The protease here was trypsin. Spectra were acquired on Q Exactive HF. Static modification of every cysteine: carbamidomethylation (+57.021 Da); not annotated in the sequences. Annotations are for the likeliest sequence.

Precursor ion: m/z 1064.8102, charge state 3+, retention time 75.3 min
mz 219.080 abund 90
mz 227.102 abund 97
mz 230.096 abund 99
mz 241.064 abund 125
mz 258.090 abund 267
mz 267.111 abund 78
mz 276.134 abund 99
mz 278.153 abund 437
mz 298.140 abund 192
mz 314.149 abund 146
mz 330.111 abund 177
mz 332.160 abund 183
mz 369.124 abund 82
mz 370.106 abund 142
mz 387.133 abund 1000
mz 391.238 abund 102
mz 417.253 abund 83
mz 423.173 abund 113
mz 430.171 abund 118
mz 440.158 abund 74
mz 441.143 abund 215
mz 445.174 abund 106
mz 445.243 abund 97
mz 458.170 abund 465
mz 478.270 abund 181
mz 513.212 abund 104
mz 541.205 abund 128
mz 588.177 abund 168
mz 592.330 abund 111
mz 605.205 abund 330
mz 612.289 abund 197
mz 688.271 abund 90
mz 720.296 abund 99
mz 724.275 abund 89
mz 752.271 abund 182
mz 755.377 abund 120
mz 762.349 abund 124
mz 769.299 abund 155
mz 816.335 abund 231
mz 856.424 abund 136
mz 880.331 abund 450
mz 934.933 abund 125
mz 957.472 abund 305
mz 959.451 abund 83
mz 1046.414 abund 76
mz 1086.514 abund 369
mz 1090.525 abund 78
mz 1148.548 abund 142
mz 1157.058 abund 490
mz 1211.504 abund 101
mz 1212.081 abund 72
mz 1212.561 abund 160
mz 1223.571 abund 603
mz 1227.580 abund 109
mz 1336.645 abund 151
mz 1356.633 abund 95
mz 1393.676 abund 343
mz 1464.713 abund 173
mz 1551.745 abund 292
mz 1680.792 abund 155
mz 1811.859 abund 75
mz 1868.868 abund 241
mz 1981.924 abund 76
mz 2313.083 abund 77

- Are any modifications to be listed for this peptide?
  Yes, oxidation on M5.

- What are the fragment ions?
  y2: 278.153
y3: 391.238
y4: 478.270
y6: 755.377
y7: 856.424
y8: 957.472
y9: 1086.514
y10: 1223.571
y10^2+: 612.289
y11: 1336.645
y12: 1393.676
y13: 1464.713
y14: 1551.745
y15: 1680.792
y17^2+: 934.933
y18: 1981.924
y21: 2313.083
y21^2+: 1157.058
b2: 258.090
b3: 387.133
b4: 458.170
b5: 605.205
b6: 752.271
b7: 880.331
y22-H2O^2+: 1212.081
y22-NH3^2+: 1212.561
b3-H2O: 369.124
b4-H2O: 440.158
b5-CH4SO: 541.205
b6-CH4SO: 688.271
b7-CH4SO: 816.335
b9-H2O: 1046.414
a2: 230.096
a6: 724.275
int AM(ox): 219.080
int PE: 227.102
int HE: 267.111
int FQ: 276.134
int PEA: 298.140
int PSF-H2O: 314.149
int PSF: 332.160
int M(ox)FQ: 423.173
int PEAM(ox): 445.174
int PSFL: 445.243

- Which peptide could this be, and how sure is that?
  CPEAM(ox)FQPSFLGMESAGIHETTYNSIMK
Probability: 0.98

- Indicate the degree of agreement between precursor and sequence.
  Error in ppm: +0.5 (calculated m/z 1064.8097).

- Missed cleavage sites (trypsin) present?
  No missed sites.

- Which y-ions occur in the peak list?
  y2, y3, y4, y6, y7, y8, y9, y10, y11, y12, y13, y14, y15, y17, y18 and y21.

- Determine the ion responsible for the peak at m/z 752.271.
  m/z 752.271 is identified as b6, representing the first 6 residues (CPEAMF), charge 1+.